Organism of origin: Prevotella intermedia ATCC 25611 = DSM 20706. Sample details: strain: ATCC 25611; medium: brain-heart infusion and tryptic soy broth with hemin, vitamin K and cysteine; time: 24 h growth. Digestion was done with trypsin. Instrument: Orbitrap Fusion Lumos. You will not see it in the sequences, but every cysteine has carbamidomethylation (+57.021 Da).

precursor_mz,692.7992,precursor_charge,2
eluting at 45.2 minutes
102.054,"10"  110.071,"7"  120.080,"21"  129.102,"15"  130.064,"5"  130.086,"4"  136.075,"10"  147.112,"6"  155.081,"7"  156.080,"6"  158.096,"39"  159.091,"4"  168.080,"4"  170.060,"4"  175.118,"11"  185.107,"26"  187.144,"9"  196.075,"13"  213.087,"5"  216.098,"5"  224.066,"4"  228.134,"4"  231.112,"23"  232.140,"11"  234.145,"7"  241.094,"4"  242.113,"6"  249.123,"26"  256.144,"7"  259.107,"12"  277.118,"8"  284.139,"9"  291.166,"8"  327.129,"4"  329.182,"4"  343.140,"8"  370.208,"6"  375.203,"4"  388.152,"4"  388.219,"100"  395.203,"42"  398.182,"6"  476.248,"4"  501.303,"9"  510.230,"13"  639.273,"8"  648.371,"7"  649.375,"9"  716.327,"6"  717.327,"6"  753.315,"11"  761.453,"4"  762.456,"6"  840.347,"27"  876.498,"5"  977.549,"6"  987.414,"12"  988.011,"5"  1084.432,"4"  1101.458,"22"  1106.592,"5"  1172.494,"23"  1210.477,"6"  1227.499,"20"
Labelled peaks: imm. E 102.05, imm. F 120.08, imm. Y 136.08, imm. W 159.09, y1 175.12, a1 185.11, y2 232.14, a2 256.14, b2 284.14, y3 395.20, b3 398.18, y4 510.23, y5 639.27, y6 753.32, y7 840.35, y8 987.41, y9-17 1084.43, y9 1101.46, y10 1172.49, b10 1210.48
Leading candidate: [Delta:H(2)C(2)]-WANFSNEDYGR
Chance of being right: 85%
Alternative assignments: none
Theoretical neutral mass: 1383.5844 Da | Share of listed intensity explained: 39% | Bond coverage: 10 of 10 | Neutral mass: 1383.584 Da | Order not fixed by the main ion series: none